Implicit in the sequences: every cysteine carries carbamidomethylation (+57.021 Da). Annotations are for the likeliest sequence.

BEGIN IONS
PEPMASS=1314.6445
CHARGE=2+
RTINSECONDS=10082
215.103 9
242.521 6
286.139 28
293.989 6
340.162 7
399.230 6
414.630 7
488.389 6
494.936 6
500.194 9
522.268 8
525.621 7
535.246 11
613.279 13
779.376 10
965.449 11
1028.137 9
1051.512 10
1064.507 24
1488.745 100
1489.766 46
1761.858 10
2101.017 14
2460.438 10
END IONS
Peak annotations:
m/z 1488.75: y13
m/z 286.14: b3
m/z 1064.51: y9
m/z 2101.02: y18
m/z 613.28: int(PQNCI)
m/z 965.45: y8
m/z 535.25: y5
m/z 779.38: y7
m/z 1761.86: y15
m/z 215.10: b2
m/z 500.19: int(PQNC)
m/z 340.16: int(PQN)
m/z 399.23: b4
ID: DVAIEPQNCIPDVIVWMISGSER [good, 90%]
PTMs: only the fixed ones | Theoretical neutral mass: 2627.2724 Da | Mass error: +0.8 ppm | Explained intensity: 68% | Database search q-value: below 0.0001 | Source protein: C2 domain-containing protein (NEMVEDRAFT_v1g98802, A7RZG6) | Residues: 569-591

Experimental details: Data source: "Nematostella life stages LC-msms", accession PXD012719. Taxon: Nematostella vectensis. The study compares proteomes, especially toxin abundances, across life stages of the sea anemone Nematostella vectensis. Unfertilized eggs (4 replicates) were re-run separately from other stages to avoid carry-over of abundant adult toxins, and one adult female sample was re-run for comparability with the earlier dataset. The protease used was trypsin. MS instrument: Q Exactive | fragmentation: HCD.